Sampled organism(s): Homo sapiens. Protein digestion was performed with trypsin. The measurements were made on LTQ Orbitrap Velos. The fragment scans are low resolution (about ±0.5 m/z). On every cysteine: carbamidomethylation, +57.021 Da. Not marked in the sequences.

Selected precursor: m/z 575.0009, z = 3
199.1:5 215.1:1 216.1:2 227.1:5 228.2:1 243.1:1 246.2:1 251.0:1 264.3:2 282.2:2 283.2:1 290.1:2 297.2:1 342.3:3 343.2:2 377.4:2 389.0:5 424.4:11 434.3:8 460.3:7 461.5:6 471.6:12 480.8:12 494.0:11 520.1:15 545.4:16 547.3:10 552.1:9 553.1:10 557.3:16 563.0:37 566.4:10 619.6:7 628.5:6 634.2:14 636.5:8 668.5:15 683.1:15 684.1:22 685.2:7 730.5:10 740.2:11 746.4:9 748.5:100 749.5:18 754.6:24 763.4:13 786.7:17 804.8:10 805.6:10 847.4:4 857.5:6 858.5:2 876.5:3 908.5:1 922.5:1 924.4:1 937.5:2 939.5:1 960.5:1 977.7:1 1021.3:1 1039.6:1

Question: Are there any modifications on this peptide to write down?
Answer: Yes - a heavy SILAC label on R2 and a SILAC label on K15.

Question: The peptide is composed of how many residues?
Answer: 15 amino acid residues.

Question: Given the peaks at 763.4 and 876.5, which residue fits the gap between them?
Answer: The gap equals 113.1 and corresponds to leucine or isoleucine (L/I), which has a residue mass of 113.1.

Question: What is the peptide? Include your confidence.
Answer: ER(+6.02)LDPETLESLGLIK(+4.03)
Certainty: 99%

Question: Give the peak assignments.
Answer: 424.4 is b7++, 434.3 is y4, 471.6 is b8-H2O++, 480.8 is b8++, 520.1 is b4, 545.4 is b9++, 547.3 is y5, 634.2 is y6, 636.5 is b11-H2O++, 730.5 is b13++, 746.4 is b6 or y7-NH3, 763.4 is y7, 786.7 is b14++, 847.4 is b7, 876.5 is y8

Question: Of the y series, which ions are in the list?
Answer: y4, y5, y6, y7 and y8.

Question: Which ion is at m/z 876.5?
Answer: m/z 876.5, ion y8, the last 8 residues (LESLGLIK), charge 1+.

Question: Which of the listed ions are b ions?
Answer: b4, b7, b8, b9, b13 and b14.

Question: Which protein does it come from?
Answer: THO complex subunit 2 (THOC2, Q8NI27), residues 125 to 139.